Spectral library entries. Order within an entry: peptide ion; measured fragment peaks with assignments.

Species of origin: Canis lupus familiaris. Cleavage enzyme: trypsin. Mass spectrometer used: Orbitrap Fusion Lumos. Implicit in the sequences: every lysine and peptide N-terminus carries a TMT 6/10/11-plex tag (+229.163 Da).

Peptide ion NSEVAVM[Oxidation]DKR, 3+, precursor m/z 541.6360
(173.150,3); (175.119,5) "y1"; (229.130,3); (230.170,20) "tag ion"; (248.180,5);
(258.683,4); (273.213,4); (301.203,3); (301.243,3); (329.238,4);
(344.212,3) "b1"; (374.249,3); (376.276,7); (426.241,5); (523.357,3);
(532.293,3) "a3"; (532.377,42) "y2"; (536.964,5); (560.287,9) "b3"; (608.352,3);
(631.362,3) "a4"; (659.358,14) "b4"; (691.880,3); (725.386,3); (730.394,14) "b5";
(801.468,6) "a6"; (829.464,6) "b6"; (863.523,6); (924.579,4); (1017.565,9);
(1017.637,37); (1027.526,11) "b8-CH4SO"; (1046.198,3); (1081.528,16); (1081.736,65);
(1329.738,5); (1400.772,11); (1464.766,3); (1494.949,3); (1558.897,100)
Match confidence: very high, 99%

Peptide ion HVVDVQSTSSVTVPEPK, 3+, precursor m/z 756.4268
(171.076,3); (199.108,8) "PE-CO internal"; (227.102,6) "PE internal"; (230.170,23) "tag ion"; (240.098,3);
(270.145,5); (276.166,4); (340.700,17) "b4^2"; (350.216,3) "y4^2"; (359.212,4);
(367.230,11) "b1"; (376.237,6); (376.276,14) "y1"; (390.234,10) "b5^2"; (398.749,4);
(466.298,12) "b2"; (473.329,100) "y2"; (488.775,21) "b7-H2O^2"; (497.780,11) "b7^2"; (530.293,14);
(539.299,7) "b8-H2O^2"; (565.366,15) "b3"; (582.815,4) "b9-H2O^2"; (584.363,4) "y3-H2O"; (602.372,4) "y3";
(608.320,3); (617.323,7); (680.394,37) "b4"; (699.424,76) "y4"; (779.460,26) "b5";
(798.489,5) "y5"; (899.540,4) "y6"; (907.521,56) "b6"; (976.548,4) "b7-H2O"; (994.554,9) "b7";
(1077.585,5) "b8-H2O"; (1146.610,11); (1251.654,6) "b10-H2O"; (1269.660,5) "b10"; (1356.695,3)
Match confidence: very high, 99%